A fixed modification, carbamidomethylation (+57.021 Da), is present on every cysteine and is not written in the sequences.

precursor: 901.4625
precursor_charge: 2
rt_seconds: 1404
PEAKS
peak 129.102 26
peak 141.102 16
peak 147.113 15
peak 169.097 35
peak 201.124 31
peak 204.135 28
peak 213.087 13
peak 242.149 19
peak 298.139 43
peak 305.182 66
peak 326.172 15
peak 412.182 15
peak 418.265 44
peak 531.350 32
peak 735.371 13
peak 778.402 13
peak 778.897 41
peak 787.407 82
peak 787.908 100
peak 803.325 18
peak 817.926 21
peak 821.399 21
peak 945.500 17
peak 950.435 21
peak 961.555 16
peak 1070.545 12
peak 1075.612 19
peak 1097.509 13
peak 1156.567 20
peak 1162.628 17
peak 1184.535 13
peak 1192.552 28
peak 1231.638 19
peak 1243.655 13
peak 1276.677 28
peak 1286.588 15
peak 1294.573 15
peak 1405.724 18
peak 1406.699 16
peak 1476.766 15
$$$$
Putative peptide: DLPAENSNSETIIITGK
Match probability: 99%
Competing matches: none in contention
Calculated monoisotopic mass: 1800.9105 Da | Error: -0.0 ppm | Explained intensity: 70% | Source protein: Vigilin (HDLBP, Q00341) | Protein's organism: Homo sapiens | Precursor neutral mass: 1800.910 Da | Residues the ladder does not order: D1-L2, S9-I12
Explained peaks: 129.102: y1-H2O+, 141.102: PA-CO internal, 147.113: y1+, 169.097: PA internal, 201.124: a2+, 204.135: y2+, 298.139: PAE internal, 305.182: y3+, 326.172: b3+, 412.182: PAEN internal, 418.265: y4+, 531.350: y5+, 778.402: y15-H2O++, 778.897: y15-NH3++, 787.407: y15++, 787.908: y15++ isotope, 961.555: y9+, 1075.612: y10+, 1162.628: y11+, 1276.677: y12+, 1405.724: y13+, 1476.766: y14+

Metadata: Organism(s): Homo sapiens. Recorded for this sample: run type: fraction series; strain: Hep3B; material: cells; health: hepatocellular carcinoma; method: Q Exactive, data-dependent LC-MS/MS; fraction: fraction 21. Fragmentation technique: HCD.